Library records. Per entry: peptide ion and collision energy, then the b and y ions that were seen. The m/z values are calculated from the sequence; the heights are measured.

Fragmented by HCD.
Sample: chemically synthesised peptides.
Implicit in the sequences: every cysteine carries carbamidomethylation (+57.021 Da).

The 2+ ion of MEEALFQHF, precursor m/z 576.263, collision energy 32
[166.086,75.6] (y1)
[261.090,76.3] (b2)
[303.145,100.0] (y2)
[390.133,26.3] (b3)
[431.204,17.3] (y3)
[461.170,11.6] (b4)
[578.272,44.8] (y4)
[691.356,38.3] (y5)
[762.393,31.2] (y6)
[891.436,49.4] (y7)
[1020.479,23.7] (y8)

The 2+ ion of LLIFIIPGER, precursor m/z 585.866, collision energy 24
[175.119,1.0] (y1)
[227.175,73.1] (b2)
[340.259,30.5] (b3)
[361.183,0.7] (y3)
[416.240,3.6] (y7++)
[458.236,54.9] (y4)
[472.782,18.5] (y8++)
[487.328,28.8] (b4)
[571.320,53.4] (y5)
[600.412,21.6] (b5)
[684.404,61.3] (y6)
[713.496,7.1] (b6)
[831.472,100.0] (y7)
[944.556,49.6] (y8)
[1057.641,2.1] (y9)

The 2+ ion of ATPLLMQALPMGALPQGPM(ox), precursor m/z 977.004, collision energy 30
[166.053,3.4] (y1)
[173.092,0.3] (b2)
[263.106,30.0] (y2)
[270.145,1.0] (b3)
[320.127,38.9] (y3)
[383.229,3.5] (b4)
[448.186,3.3] (y4)
[496.313,6.0] (b5)
[545.239,100.0] (y5)
[627.353,3.6] (b6)
[658.323,8.0] (y6)
[729.360,0.9] (y7)
[755.412,5.1] (b7)
[786.381,1.8] (y8)
[826.449,12.2] (b8)
[917.422,0.7] (y9)
[939.533,10.8] (b9)
[1014.475,21.9] (y10)
[1036.586,0.5] (b10)
[1127.559,1.8] (y11)
[1224.648,0.5] (b12)
[1295.685,1.3] (b13)
[1408.769,0.8] (b14)

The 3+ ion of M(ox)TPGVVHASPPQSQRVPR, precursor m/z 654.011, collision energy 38
[175.119,26.7] (y1)
[186.124,7.8] (y3++)
[249.090,23.9] (b2)
[272.172,15.4] (y2)
[371.240,5.4] (y3)
[532.802,33.3] (y9++)
[576.318,48.6] (y10++)
[611.836,71.3] (y11++)
[680.366,100.0] (y12++)
[729.900,46.1] (y13++)
[779.434,4.1] (y14++)
[807.945,28.1] (y15++)
[856.471,71.3] (y16++)
[1064.596,13.5] (y9)
[1151.628,7.0] (y10)
[1222.665,9.7] (y11)

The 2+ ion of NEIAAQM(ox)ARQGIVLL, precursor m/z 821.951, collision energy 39
[132.102,1.8] (y1)
[244.093,100.0] (b2)
[245.186,11.9] (y2)
[357.177,45.0] (b3)
[428.214,9.3] (b4)
[499.251,2.2] (b5)
[565.275,0.8] (b10++)
[593.785,2.0] (b11++)
[627.310,1.4] (b6)
[774.345,0.7] (b7)
[798.520,5.5] (y7)
[869.557,8.2] (y8)
[1001.483,1.8] (b9)
[1016.592,1.6] (y9)
[1144.651,1.1] (y10)
[1186.563,6.5] (b11)
[1215.688,2.0] (y11)
[1286.725,3.1] (y12)
[1299.647,1.8] (b12)

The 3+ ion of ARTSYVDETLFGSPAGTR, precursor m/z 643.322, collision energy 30
[175.119,4.6] (y1)
[251.143,11.3] (y5++)
[294.659,2.7] (y6++)
[333.188,4.3] (y3)
[339.682,0.5] (b6++)
[396.704,1.0] (y8++)
[397.196,3.3] (b7++)
[404.225,5.9] (y4)
[416.225,1.1] (b4)
[461.717,3.8] (b8++)
[501.278,37.7] (y5)
[512.241,7.3] (b9++)
[579.289,10.2] (b5)
[588.310,18.2] (y6)
[642.317,0.6] (b11++)
[645.331,100.0] (y7)
[678.357,21.9] (b6)
[792.400,94.9] (y8)
[793.384,60.2] (b7)
[905.484,12.0] (y9)
[922.427,20.0] (b8)
[1023.474,30.3] (b9)
[1136.558,21.9] (b10)
[1250.601,0.6] (y12)

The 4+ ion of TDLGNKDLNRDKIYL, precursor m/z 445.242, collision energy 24
[132.102,23.5] (y1)
[217.082,19.5] (b2)
[295.165,10.6] (y2)
[330.166,0.8] (b3)
[426.579,2.7] (y10+++)
[464.593,2.0] (y11+++)
[483.600,31.0] (y12+++)
[517.803,9.1] (y8++)
[521.295,100.0] (y13+++)
[549.621,1.4] (b14+++)
[559.637,98.7] (y14+++)
[575.317,28.1] (y9++)
[639.364,3.4] (y10++)
[685.855,0.8] (b12++)
[696.386,1.9] (y11++)
[724.896,10.7] (y12++)
[744.352,1.4] (b7)

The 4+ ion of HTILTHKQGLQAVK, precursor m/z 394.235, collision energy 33
[147.113,100.0] (y1)
[159.113,5.6] (y3++)
[239.114,67.4] (b2)
[246.181,33.3] (y2)
[317.218,41.9] (y3)
[352.198,47.8] (b3)
[445.277,25.5] (y4)
[465.282,22.1] (b4)
[480.275,12.2] (b8++)
[504.801,19.3] (y9++)
[611.867,17.6] (y11++)
[743.441,8.2] (y7)
[871.536,8.5] (y8)

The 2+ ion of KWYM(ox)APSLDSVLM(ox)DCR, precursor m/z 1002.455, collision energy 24
[315.182,11.7] (b2)
[335.150,50.3] (y2)
[450.177,5.9] (y3)
[478.245,11.7] (b3)
[690.318,8.8] (y12++)
[696.317,50.6] (b5)
[710.296,10.0] (y5)
[793.370,6.5] (b6)
[845.368,11.6] (y14++)
[896.396,35.5] (y7)
[993.486,100.0] (b8)
[1011.423,15.5] (y8)
[1108.513,17.6] (b9)
[1124.507,5.0] (y9)
[1211.539,6.0] (y10)
[1294.614,5.5] (b11)
[1308.592,88.4] (y11)
[1379.629,29.6] (y12)
[1526.665,11.2] (y13)
[1669.760,20.9] (b14)
[1689.728,16.9] (y14)

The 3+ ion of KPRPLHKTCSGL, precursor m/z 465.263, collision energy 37
[132.102,64.5] (y1)
[189.123,39.8] (y2)
[276.155,7.8] (y3)
[365.230,28.0] (b6++)
[382.256,9.5] (b3)
[429.277,18.6] (b7++)
[436.186,8.5] (y4)
[479.801,11.3] (b8++)
[559.816,6.9] (b9++)
[584.816,7.1] (y10++)
[592.393,16.0] (b5)
[603.332,5.6] (b10++)
[631.843,20.9] (b11++)
[633.343,100.0] (y11++)
[665.329,20.6] (y6)
[729.452,89.8] (b6)
[802.388,8.8] (y7)
[857.547,9.3] (b7)
[1012.524,17.3] (y9)

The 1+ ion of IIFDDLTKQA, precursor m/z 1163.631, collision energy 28
[218.114,13.0] (y2)
[227.175,17.7] (b2)
[346.208,46.7] (y3)
[374.244,6.0] (b3)
[447.256,43.0] (y4)
[489.271,9.9] (b4)
[560.340,17.0] (y5)
[604.298,70.7] (b5)
[675.367,19.9] (y6)
[717.382,34.3] (b6)
[790.394,13.0] (y7)
[818.429,36.0] (b7)
[937.463,21.8] (y8)
[946.524,28.3] (b8)
[1050.547,2.7] (y9)
[1074.583,100.0] (b9)

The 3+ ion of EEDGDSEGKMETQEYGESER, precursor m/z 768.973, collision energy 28
[175.119,6.7] (y1)
[259.092,22.9] (b2)
[304.162,1.6] (y2)
[370.664,12.6] (y6++)
[374.119,1.5] (b3)
[391.194,19.6] (y3)
[499.215,4.5] (y8++)
[520.236,12.9] (y4)
[546.168,4.5] (b5)
[549.739,7.7] (y9++)
[577.258,99.5] (y5)
[633.200,1.3] (b6)
[654.748,1.5] (b12++)
[718.778,1.7] (b13++)
[740.321,100.0] (y6)
[743.828,6.6] (y12++)
[762.242,1.8] (b7)
[772.338,42.4] (y13++)
[783.299,8.8] (b14++)
[836.860,21.4] (y14++)
[869.364,71.5] (y7)
[880.376,55.2] (y15++)
[937.889,17.5] (y16++)
[966.400,34.9] (y17++)
[997.422,24.7] (y8)
[1023.913,76.4] (y18++)
[1088.435,3.6] (y19++)
[1098.470,17.2] (y9)
[1207.442,4.0] (b11)
[1227.512,8.1] (y10)
[1308.490,3.2] (b12)
[1358.553,5.9] (y11)